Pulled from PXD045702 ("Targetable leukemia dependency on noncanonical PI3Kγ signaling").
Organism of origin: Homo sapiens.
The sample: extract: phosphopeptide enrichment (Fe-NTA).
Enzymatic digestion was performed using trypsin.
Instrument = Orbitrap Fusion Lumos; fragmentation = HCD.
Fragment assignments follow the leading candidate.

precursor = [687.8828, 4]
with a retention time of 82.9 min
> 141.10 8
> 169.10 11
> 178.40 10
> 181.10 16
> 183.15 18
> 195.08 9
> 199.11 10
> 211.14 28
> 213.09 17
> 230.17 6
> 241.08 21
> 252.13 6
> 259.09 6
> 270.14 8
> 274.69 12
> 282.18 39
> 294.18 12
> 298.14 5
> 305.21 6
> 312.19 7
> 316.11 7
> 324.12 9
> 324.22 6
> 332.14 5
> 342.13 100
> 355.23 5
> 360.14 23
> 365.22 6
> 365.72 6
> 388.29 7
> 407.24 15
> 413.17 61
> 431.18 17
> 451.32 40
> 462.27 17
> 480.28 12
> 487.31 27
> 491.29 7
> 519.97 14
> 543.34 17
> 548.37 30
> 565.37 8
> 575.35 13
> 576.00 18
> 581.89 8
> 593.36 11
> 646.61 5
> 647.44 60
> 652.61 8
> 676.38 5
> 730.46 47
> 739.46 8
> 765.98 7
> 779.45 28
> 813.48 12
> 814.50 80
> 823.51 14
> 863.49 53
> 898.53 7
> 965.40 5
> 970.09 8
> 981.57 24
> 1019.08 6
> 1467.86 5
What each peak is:
ion	m/z
y1	451.32
y3	647.44
y3^2+	324.22
y8^2+	779.45
y8^3+	519.97
y10^2+	863.49
y10^3+	576.00
y13^2+	1019.08
b2	259.09
b3	360.14
b4	431.18
y5-98^2+	581.89
y8-98^2+	730.46
y9-98^2+	765.98
y10-98^2+	814.50
y13-98^2+	970.09
b2-18	241.08
b3-18	342.13
b4-18	413.17
a3	332.14
int AP-28	141.10
int AP	169.10
int PT-18	181.10
int PL-28	183.15
int PT	199.11
int PL	211.14
int TAP-18	252.13
int TAP	270.14
int APL	282.18
int PTI-18	294.18
int PAE	298.14
int PTI	312.19
int PLAPT	480.28
int PLAPTI	593.36
int PAPAEK[TMTpro]	898.53
intact tag	305.21
Peptide candidates:
* [Acetyl]-SETAPLAPTIPAPAEK[TMTpro]T[Phospho]PVK[TMTpro] (98%)
Modifications: acetylation on the N-terminus, a TMTpro tag on K16, phosphorylation on T17 and a TMTpro tag on K20
Chemical formula: C109[13C]14H205N24[15N]4O39P
Theoretical neutral mass: 2747.5007 Da
Precursor mass error: +0.5 ppm
Backbone bonds with an ion: 8 of 19
Precursor neutral mass: 2747.502 Da
Stretches of unproven order: S1-E2, P5-A7, P8-I10, P11-A12, P13-T17, P18-V19